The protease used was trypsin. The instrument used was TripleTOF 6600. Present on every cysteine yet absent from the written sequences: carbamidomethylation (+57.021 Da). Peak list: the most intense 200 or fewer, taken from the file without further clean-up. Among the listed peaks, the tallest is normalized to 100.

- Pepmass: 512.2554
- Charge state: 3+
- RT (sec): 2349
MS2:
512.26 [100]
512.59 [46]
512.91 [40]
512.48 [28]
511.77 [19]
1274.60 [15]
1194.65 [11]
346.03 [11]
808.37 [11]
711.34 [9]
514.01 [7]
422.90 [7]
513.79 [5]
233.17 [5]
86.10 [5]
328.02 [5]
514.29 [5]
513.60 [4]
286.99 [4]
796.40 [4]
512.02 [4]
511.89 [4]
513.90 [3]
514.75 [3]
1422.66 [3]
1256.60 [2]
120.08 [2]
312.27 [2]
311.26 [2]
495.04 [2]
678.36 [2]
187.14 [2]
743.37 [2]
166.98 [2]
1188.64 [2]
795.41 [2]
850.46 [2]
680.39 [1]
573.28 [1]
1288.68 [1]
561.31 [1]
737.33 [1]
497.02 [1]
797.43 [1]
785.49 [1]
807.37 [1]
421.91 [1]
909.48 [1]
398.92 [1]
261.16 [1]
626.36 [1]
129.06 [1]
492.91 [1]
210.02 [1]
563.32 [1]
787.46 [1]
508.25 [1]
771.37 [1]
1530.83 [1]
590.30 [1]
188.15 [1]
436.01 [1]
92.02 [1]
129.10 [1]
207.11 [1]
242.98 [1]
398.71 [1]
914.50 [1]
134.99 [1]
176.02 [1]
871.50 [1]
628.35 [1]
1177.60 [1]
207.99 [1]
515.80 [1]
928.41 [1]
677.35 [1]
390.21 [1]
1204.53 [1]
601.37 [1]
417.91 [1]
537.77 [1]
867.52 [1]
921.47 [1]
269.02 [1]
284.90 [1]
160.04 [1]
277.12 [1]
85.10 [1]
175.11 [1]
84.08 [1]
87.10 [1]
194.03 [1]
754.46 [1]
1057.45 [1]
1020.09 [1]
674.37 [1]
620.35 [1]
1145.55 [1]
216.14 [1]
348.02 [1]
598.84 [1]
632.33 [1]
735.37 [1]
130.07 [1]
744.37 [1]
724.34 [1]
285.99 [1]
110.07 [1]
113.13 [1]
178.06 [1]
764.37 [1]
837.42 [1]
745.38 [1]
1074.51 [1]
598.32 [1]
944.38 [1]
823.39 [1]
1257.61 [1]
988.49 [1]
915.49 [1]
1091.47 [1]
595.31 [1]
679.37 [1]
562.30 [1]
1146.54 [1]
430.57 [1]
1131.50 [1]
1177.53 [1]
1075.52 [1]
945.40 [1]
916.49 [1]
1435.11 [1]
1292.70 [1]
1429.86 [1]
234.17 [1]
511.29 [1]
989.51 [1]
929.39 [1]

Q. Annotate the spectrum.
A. immonium L/I = 86.10 | immonium L/I isotope = 87.10 | immonium H = 110.07 | immonium F = 120.08 | y1-18 = 129.10 | a2 = 233.17 | a2 isotope = 234.17 | b2 = 261.16 | b3 = 390.21 | y9^2+ = 537.77 | y10^2+ = 573.28 | y6 = 626.36 | y12^2+ = 711.34 | y7 = 754.46 | y8 = 914.50 | y9 = 1074.51 | y9 isotope = 1075.52 | y10 = 1145.55 | b10 = 1204.53 | y11-18 = 1256.60 | y11-18 isotope = 1257.61 | y11 = 1274.60

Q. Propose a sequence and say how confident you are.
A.
  LFEACCKGTHIAK - very high, 99%

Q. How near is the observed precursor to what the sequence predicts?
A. Expected m/z 512.2550; deviation +0.8 ppm.

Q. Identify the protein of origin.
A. Protein hcp1 (hcp1, A0A5E7VUQ5), residues 71 to 83 (other genes whose proteins hold it: 2).

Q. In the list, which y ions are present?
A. y6, y7, y8, y9, y10, y11 and y12.